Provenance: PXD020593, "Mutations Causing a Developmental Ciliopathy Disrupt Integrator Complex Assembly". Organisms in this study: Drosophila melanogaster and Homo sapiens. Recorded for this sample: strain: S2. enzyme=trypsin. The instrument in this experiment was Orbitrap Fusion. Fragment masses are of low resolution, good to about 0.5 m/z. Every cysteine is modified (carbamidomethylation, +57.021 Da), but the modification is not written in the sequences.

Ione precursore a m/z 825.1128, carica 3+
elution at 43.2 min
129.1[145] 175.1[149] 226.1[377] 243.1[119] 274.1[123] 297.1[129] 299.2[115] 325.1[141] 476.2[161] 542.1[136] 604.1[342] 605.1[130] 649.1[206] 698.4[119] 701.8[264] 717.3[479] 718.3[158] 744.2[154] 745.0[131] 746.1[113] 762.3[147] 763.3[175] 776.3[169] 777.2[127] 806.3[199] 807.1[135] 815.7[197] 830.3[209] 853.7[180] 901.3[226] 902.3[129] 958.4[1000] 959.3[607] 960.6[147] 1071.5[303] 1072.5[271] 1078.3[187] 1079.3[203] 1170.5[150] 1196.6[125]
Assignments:
| m/z | ion |
|---|---|
| 175.1 | y1 |
| 274.1 | y2 |
| 476.2 | y4 |
| 604.1 | y5 |
| 717.3 | y6 |
| 830.3 | y7 |
| 901.3 | y8 |
| 958.4 | y9 |
| 1071.5 | y10 |
| 1170.5 | y11 |
| 698.4 | y13++ |
| 649.1 | b7 |
| 325.1 | b7++ |
| 762.3 | b8 |
| 1078.3 | b11 |
| 701.8 | b14++ |
| 744.2 | b8-H2O |
| 605.1 | y5 isotope |
| 718.3 | y6 isotope |
| 902.3 | y8 isotope |
| 959.3 | y9 isotope |
Likeliest peptide: SGSAFQAIANMPQVIGALLQTTVR [very strong]
Elemental formula: C108H181N31O33S | Precursor error: +0.3 ppm | Matched intensity: 63% | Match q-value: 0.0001 | Organism: Drosophila melanogaster | Neutral mass: 2472.317 Da | Residues the ladder does not order: S1-A7, A9-M11, P12-Q13